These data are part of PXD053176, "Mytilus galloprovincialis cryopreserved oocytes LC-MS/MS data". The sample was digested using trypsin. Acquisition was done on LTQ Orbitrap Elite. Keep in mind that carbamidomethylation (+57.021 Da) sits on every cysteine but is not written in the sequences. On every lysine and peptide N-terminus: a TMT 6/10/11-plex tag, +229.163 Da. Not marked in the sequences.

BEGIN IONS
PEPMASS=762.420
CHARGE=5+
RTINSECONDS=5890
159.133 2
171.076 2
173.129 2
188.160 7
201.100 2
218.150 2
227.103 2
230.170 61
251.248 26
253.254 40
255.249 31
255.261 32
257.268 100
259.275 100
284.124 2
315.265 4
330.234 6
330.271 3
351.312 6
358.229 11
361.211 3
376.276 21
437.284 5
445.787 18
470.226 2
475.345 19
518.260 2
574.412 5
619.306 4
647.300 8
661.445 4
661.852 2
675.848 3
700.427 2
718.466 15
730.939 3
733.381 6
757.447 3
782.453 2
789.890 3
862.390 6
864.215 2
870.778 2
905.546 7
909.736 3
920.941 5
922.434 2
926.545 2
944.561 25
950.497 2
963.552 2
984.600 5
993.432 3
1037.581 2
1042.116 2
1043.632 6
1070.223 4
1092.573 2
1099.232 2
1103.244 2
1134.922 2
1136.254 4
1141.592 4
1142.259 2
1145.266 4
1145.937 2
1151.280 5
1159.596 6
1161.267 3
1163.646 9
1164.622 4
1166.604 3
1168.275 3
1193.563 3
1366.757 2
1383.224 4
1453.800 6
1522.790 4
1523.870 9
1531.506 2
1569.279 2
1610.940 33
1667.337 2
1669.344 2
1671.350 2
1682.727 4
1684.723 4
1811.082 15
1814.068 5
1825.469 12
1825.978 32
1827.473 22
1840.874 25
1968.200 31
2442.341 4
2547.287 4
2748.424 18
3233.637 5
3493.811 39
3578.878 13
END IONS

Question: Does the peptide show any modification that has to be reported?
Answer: No, nothing to report.

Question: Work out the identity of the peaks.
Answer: 376.276 y1; 475.345 y2; 574.412 y3; 661.445 y4; 718.466 y5; 944.561 y7; 1043.632 y8; 700.427 y11^2+; 757.447 y12^2+; 1610.940 y13; 1968.200 y14; 984.600 y14^2+; 1042.116 y15^2+; 358.229 b1; 518.260 b2; 647.300 b3; 862.390 b5; 993.432 b6; 675.848 b7^2+; 789.890 b9^2+; 1840.874 b11; 920.941 b11^2+; 733.381 b12^3+; 1383.224 b17^2+; 926.545 y7-18; 2748.424 b17-17; 330.234 a1; 619.306 a3; 284.124 internal PEG; 470.226 internal PEGSV; 230.170 tag ion

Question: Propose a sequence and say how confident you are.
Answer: QCENTMKNNFDKPNTVRVPEGSVVK
Certainty: 99%